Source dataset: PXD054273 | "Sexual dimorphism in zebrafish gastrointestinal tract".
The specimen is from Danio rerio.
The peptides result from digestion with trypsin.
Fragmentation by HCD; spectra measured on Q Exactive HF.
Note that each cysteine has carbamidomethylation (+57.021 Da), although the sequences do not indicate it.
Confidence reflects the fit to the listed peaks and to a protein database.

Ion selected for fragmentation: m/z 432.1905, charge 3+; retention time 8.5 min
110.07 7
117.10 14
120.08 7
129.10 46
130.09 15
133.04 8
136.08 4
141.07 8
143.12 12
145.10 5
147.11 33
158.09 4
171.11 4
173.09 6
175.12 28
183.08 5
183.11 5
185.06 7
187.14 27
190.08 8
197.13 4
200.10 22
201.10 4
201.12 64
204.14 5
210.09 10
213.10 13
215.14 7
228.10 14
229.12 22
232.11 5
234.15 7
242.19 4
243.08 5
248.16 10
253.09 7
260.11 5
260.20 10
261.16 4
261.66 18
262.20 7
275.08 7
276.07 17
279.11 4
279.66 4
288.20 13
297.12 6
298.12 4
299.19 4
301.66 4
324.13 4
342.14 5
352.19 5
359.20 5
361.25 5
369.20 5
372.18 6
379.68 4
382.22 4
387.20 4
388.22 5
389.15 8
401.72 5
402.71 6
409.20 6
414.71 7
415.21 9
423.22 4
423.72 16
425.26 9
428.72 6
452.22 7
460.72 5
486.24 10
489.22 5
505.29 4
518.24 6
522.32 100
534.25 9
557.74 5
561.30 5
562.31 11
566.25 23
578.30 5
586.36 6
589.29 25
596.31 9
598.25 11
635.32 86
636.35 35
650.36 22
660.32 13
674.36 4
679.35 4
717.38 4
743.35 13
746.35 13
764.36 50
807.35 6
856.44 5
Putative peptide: VCDLM[Oxidation]AHM[Oxidation]ASK [90%]
Chemical formula: C51H87N15O18S3; Mass error: -1.5 ppm; Share of listed intensity explained: 21%; Bonds covered: 8 of 10; Species: Danio rerio; Order taken from the database: A6-H7, M8-A9
Ions assigned:
ion	m/z
y(1)+	147.11
y(2)+	234.15
y(4)+	452.22
y(6)+	660.32
y(7)+	807.35
y(8)++	460.72
y(9)++	518.24
y(10)++	598.25
b(2)+	260.11
y(1)-H2O+	129.10
y(1)-NH3+	130.09
y(4)-CH4SO+	388.22
y(6)-CH4SO+	596.31
y(7)-CH4SO+	743.35
y(8)-CH4SO+	856.44
y(8)-CH4SO++	428.72
y(9)-CH4SO++	486.24
y(10)-CH4SO++	566.25
a(2)+	232.11
imm. H	110.07
imm. C(cam)	133.04